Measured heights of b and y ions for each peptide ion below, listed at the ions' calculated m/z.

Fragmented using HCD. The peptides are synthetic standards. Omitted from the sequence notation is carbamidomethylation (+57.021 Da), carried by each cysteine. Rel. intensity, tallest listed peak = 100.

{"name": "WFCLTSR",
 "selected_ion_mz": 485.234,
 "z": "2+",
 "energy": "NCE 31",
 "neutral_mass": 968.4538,
 "peak_list": [[175.119, 12, "y1"], [262.151, 9, "y2"], [318.660, 2, "y5^2"], [334.155, 5, "b2"], [363.199, 16, "y3"], [392.195, 2, "y6^2"], [476.283, 28, "y4"], [494.186, 4, "b3"], [636.313, 100, "y5"], [783.382, 64, "y6"]]}

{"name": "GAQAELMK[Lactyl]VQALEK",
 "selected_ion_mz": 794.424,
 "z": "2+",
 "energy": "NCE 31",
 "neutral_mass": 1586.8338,
 "peak_list": [[129.066, 35, "b2"], [147.113, 100, "y1"], [257.124, 53, "b3"], [276.155, 21, "y2"], [328.162, 15, "b4"], [389.239, 16, "y3"], [451.226, 7, "b8^2"], [460.277, 36, "y4"], [588.335, 43, "y5"], [666.366, 6, "y11^2"], [687.404, 29, "y6"], [701.329, 4, "b7"], [721.371, 10, "b13^2"], [730.395, 8, "y12^2"], [887.520, 25, "y7"], [901.445, 8, "b8"], [1000.513, 9, "b9"], [1018.560, 24, "y8"], [1131.644, 36, "y9"], [1199.609, 3, "b11"], [1260.687, 28, "y10"], [1331.724, 13, "y11"], [1459.782, 3, "y12"]]}

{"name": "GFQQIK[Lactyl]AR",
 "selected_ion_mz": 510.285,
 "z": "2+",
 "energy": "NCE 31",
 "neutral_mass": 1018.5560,
 "peak_list": [[175.119, 37, "y1"], [205.097, 42, "b2"], [246.156, 43, "y2"], [280.182, 4, "y4^2"], [333.156, 17, "b3"], [408.240, 4, "y6^2"], [423.229, 2, "b7^2"], [446.272, 83, "y3"], [461.214, 9, "b4"], [481.775, 1, "y7^2"], [559.356, 78, "y4"], [574.298, 4, "b5"], [687.415, 100, "y5"], [774.414, 1, "b6"], [815.473, 54, "y6"], [845.452, 1, "b7"]]}

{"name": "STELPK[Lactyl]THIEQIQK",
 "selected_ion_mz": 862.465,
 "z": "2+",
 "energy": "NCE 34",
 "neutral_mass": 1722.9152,
 "peak_list": [[147.113, 22, "y1"], [189.087, 23, "b2"], [275.171, 21, "y2"], [318.130, 91, "b3"], [388.255, 9, "y3"], [431.214, 10, "b4"], [516.314, 9, "y4"], [645.357, 22, "y5"], [647.362, 58, "y10^2"], [703.904, 8, "y11^2"], [758.441, 13, "y6"], [895.500, 23, "y7"], [966.489, 7, "b8"], [996.547, 33, "y8"], [1196.663, 9, "y9"], [1208.616, 8, "b10"], [1293.716, 100, "y10"], [1336.674, 10, "b11"]]}

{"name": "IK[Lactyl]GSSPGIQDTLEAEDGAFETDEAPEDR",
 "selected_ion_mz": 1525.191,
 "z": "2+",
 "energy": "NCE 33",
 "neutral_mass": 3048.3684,
 "peak_list": [[175.119, 36, "y1"], [314.207, 52, "b2"], [516.241, 100, "y4"], [587.278, 49, "y5"], [716.321, 49, "y6"], [932.396, 50, "y8"], [1253.049, 45, "y23^2"], [1336.565, 83, "y12"], [1580.635, 51, "y14"], [1651.672, 54, "y15"]]}

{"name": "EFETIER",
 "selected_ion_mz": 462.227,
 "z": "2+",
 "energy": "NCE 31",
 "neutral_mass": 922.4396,
 "peak_list": [[175.119, 56, "y1"], [259.650, 2, "y4^2"], [277.118, 12, "b2"], [304.162, 69, "y2"], [324.172, 1, "y5^2"], [397.706, 1, "y6^2"], [406.161, 1, "b3"], [417.246, 51, "y3"], [507.209, 1, "b4"], [518.293, 100, "y4"], [620.293, 1, "b5"], [647.336, 83, "y5"], [794.404, 6, "y6"]]}

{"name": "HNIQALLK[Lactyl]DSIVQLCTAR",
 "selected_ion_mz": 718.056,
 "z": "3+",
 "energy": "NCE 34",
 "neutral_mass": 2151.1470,
 "peak_list": [[175.119, 100, "y1"], [252.109, 8, "b2"], [365.193, 13, "b3"], [493.252, 9, "b4"], [564.289, 24, "b5"], [596.820, 12, "b10^2"], [677.373, 35, "b6"], [790.457, 41, "b7"], [990.573, 11, "b8"], [1192.632, 16, "b10"]]}

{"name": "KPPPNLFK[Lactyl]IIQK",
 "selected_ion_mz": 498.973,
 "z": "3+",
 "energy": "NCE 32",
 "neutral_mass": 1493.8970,
 "peak_list": [[138.089, 2, "y2^2"], [147.113, 87, "y1"], [210.634, 3, "b4^2"], [226.155, 25, "b2"], [251.173, 7, "y4^2"], [267.655, 3, "b5^2"], [275.171, 22, "y2"], [323.208, 19, "b3"], [324.197, 11, "b6^2"], [351.231, 5, "y5^2"], [388.255, 36, "y3"], [397.732, 1, "b7^2"], [420.261, 8, "b4"], [497.790, 7, "b8^2"], [501.340, 52, "y4"], [534.303, 100, "b5"], [586.856, 2, "y9^2"], [610.874, 2, "b10^2"], [635.382, 2, "y10^2"], [647.388, 71, "b6"], [674.903, 1, "b11^2"], [683.908, 5, "y11^2"], [701.456, 85, "y5"], [794.456, 32, "b7"], [848.524, 42, "y6"], [961.608, 6, "y7"], [994.572, 12, "b8"], [1107.656, 10, "b9"], [1172.704, 1, "y9"]]}

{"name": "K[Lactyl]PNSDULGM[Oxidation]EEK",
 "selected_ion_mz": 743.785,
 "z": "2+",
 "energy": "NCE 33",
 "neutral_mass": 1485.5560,
 "peak_list": [[147.113, 100, "y1"], [412.219, 9, "b3"], [1082.373, 28, "b9"], [1211.415, 54, "b10"]]}

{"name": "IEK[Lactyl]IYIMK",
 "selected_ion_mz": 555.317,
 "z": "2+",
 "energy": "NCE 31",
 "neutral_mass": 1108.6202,
 "peak_list": [[147.113, 68, "y1"], [243.134, 43, "b2"], [278.153, 36, "y2"], [391.237, 32, "y3"], [434.254, 5, "y6^2"], [443.250, 34, "b3"], [482.265, 4, "b7^2"], [498.775, 1, "y7^2"], [554.301, 40, "y4"], [667.385, 36, "y5"], [719.397, 9, "b5"], [867.501, 58, "y6"], [963.522, 7, "b7"], [996.543, 100, "y7"]]}